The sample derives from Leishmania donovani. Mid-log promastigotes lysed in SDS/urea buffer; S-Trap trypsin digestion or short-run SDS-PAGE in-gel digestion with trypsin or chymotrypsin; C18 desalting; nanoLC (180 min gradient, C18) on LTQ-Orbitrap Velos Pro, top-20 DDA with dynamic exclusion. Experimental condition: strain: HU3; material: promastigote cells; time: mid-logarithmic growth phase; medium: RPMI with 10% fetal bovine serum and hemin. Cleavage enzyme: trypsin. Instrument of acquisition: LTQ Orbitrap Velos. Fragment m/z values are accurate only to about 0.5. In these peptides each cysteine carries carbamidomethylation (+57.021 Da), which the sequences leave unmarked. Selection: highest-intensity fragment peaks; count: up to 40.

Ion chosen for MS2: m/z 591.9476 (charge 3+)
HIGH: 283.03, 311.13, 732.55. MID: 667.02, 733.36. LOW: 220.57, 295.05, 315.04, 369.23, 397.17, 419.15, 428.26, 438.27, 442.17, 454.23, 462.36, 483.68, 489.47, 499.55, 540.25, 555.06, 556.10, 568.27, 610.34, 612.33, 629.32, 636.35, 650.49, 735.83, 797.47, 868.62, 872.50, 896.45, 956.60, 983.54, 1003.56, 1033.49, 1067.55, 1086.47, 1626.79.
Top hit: FYMGLEHYGVDLSDK [firm, 99%]
PTMs: none
Molecular formula: C81H116N18O25S
Theoretical neutral mass: 1772.8080 Da
Mass error: +7.3 ppm
Matched intensity: 69%
Backbone bonds with an ion: 7 of 14
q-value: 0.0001
Species: Leishmania donovani
Precursor neutral mass: 1772.821 Da
Assignments: 462.36 = y4, 896.45 = y8, 1033.49 = y9, 667.02 = y12²⁺, 732.55 = y13²⁺, 1626.79 = y14, 311.13 = b2, 442.17 = b3, 612.33 = b5, 629.32 = y11-H2O²⁺, 283.03 = a2